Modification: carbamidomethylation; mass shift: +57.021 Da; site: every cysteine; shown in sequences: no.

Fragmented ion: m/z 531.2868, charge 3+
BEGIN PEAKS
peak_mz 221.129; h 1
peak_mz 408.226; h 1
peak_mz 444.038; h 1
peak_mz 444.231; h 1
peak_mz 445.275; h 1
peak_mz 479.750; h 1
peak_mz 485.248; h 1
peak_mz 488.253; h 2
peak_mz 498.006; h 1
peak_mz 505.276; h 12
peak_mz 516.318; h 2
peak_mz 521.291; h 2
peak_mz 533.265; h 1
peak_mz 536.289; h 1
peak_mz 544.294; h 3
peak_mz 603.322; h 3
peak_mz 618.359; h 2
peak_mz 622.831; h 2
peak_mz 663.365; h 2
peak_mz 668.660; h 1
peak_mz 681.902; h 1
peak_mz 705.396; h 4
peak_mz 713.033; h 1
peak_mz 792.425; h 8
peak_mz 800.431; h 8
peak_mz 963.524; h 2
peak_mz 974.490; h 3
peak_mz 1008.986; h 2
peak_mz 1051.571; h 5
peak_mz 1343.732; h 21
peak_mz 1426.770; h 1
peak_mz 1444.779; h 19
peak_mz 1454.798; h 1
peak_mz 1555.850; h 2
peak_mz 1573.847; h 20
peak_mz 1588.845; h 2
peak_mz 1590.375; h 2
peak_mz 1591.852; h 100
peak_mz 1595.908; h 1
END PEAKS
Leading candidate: FTVHTK[+86.0368]SSLPNFK
Probability correct: 0.90
Modified residues: hydroxyisobutyrylation on K6 | Molecular formula: C74H114N18O21 | Calculated mass: 1590.8406 Da | Precursor mass error: -1.3 ppm | Explained intensity: 78% | Cleavages seen: 9 of 12 | Protein match: Sorting nexin-6 (Snx6, Q6P8X1) | Taxon: Mus musculus | Measured neutral mass: 1590.839 Da
Ions assigned:
* 1591.852 = precursor
* 1343.732 = y11
* 1444.779 = y12
* 505.276 = y4
* 792.425 = y7
* 800.431 = b6
* 705.396 = y6
* 974.490 = b8
* 544.294 = b9^2
* 663.365 = y11-H2O^2
* 488.253 = y4-NH3
* 618.359 = y5
* 622.831 = y10^2
* 1426.770 = y12-H2O
* 221.129 = a2
* 444.231 = b7^2
* 485.248 = b4
* 408.226 = y3

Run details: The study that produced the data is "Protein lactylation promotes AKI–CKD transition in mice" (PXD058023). Organism(s): Mus musculus. Recorded for this sample: material: kidney. Cleaved with trypsin. Mass spectrometer used: timsTOF Pro. Charge deconvolution was applied to those fragments whose charge was readable.